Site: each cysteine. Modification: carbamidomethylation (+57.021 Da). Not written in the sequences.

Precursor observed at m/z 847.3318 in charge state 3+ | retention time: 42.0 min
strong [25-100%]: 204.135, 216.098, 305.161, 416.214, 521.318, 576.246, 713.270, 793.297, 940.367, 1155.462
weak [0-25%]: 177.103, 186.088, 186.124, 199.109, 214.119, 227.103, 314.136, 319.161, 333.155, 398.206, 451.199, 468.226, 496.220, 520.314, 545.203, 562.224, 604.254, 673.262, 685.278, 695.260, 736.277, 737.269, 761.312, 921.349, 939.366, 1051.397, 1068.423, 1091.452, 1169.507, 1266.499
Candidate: GAGFYGCPESCAQSQFGCCPDGK
Posterior probability: 0.99
Modifications: only the fixed ones; Precursor mass error: +2.9 ppm; Bonds covered: 14 of 22; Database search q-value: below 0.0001
Ions assigned:
m/z 204.135: y_2+
m/z 319.161: y_3+
m/z 416.214: y_4+
m/z 576.246: y_5+
m/z 736.277: y_6+
m/z 793.297: y_7+
m/z 940.367: y_8+
m/z 1068.423: y_9+
m/z 1155.462: y_10+
m/z 186.088: b_3+
m/z 333.155: b_4+
m/z 496.220: b_5+
m/z 713.270: b_7+
m/z 939.366: b_9+
m/z 186.124: y_2-H2O+
m/z 398.206: y_4-H2O+
m/z 1051.397: y_9-NH3+
m/z 1266.499: y_11-NH3+
m/z 695.260: b_7-H2O+
m/z 921.349: b_9-H2O+
m/z 305.161: a_4+
m/z 468.226: a_5+
m/z 685.278: a_7+
m/z 199.109: int. PE-CO
m/z 216.098: int. QS
m/z 227.103: int. PE
m/z 314.136: int. PES
m/z 545.203: int. PESCA
m/z 673.262: int. PESCAQ

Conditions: The digesting enzyme was trypsin. Fragmentation type: HCD.